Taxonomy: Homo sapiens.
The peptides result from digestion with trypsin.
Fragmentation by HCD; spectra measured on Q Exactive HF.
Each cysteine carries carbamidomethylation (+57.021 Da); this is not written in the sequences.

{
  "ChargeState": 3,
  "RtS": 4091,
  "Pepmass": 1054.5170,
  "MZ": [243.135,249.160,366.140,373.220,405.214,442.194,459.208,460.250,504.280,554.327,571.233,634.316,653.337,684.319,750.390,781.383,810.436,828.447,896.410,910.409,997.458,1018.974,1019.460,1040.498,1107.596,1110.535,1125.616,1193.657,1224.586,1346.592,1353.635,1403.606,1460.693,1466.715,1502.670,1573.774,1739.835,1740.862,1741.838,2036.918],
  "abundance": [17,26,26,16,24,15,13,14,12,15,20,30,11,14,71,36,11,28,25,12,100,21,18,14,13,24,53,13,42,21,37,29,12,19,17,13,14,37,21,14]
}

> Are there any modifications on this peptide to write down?
No, none to report.

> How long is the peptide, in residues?
Residues: 29.

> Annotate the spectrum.
243.135,b2
373.220,y3
442.194,internal PASGE
459.208,b4
460.250,y4
571.233,internal PASGEE
634.316,y6
781.383,y7
810.436,b7-18
828.447,b7
896.410,y8
997.458,y9
1018.974,y19^2
1107.596,b10-18
1110.535,y10
1125.616,b10
1224.586,y11
1353.635,y12
1466.715,y13

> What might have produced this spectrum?
IETDIKQPTVPASGEELENITDFSSSPTR (prob. 0.99)

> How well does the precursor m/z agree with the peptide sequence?
The calculated m/z comes out at 1054.5210, for an error of -3.8 ppm.

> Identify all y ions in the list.
y3, y4, y6, y7, y8, y9, y10, y11, y12, y13 and y19.

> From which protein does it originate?
Target of Nesh-SH3 (ABI3BP, Q7Z7G0), residues 753 to 781.

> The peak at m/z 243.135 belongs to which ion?
m/z 243.135 represents b2, namely the first 2 residues (IE), charge 1+.